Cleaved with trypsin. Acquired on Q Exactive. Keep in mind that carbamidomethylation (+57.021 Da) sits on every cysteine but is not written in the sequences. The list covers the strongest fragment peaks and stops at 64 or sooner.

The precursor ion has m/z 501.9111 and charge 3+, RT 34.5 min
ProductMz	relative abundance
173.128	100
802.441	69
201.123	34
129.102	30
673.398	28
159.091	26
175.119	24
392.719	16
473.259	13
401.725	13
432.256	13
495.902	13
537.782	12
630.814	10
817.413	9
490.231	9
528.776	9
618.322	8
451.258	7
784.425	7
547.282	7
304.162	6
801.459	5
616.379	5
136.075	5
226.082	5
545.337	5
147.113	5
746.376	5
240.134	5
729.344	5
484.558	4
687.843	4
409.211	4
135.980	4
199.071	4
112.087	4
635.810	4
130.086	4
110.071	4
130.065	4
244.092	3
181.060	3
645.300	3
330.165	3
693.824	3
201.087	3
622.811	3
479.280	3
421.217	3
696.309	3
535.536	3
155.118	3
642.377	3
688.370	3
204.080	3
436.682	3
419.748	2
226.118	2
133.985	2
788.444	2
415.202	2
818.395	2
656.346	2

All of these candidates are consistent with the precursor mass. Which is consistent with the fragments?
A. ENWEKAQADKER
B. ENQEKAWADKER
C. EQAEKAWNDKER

Candidate A: ENWEKAQADKER. Ion types: b and y; matched: 13 for A, 8 for B and 5 for C.

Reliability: 0.99
Ions assigned: 112.087 R-NH3 immonium | 159.091 W immonium | 175.119 y1 | 226.082 b2-H2O | 244.092 b2 | 304.162 y2 | 409.211 y7(2+) | 432.256 y3 | 473.259 y8(2+) | 495.902 parent-H2O(3+) | 528.776 y9-H2O(2+) | 537.782 y9(2+) | 547.282 y4 | 618.322 y5 | 630.814 y10(2+) | 687.843 y11(2+) | 729.344 y6-NH3 | 746.376 y6 | 817.413 y7
Apparently also in the isolation window: TVEGALKER, charge 2, m/z 501.78; its peaks: 201.123 b2 | 330.165 b3 | 545.337 y4 | 616.379 y5 | 673.398 y6 | 802.441 y7